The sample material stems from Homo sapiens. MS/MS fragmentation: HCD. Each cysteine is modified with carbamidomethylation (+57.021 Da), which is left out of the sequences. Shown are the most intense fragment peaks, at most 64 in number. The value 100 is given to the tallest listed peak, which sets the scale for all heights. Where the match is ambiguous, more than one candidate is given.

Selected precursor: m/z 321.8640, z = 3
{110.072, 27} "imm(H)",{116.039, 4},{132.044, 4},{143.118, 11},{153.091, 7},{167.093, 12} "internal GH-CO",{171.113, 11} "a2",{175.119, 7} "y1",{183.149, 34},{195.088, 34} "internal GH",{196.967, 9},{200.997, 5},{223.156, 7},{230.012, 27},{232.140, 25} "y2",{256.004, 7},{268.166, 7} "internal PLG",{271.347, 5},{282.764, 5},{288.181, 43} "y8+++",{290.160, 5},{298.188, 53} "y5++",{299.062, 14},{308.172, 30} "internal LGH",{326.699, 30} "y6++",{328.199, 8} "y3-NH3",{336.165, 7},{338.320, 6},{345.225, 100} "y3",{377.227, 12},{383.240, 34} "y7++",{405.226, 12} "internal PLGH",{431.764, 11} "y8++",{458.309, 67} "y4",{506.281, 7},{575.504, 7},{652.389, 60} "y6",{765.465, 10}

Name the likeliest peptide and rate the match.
{"TPLGHILGR": 0.99}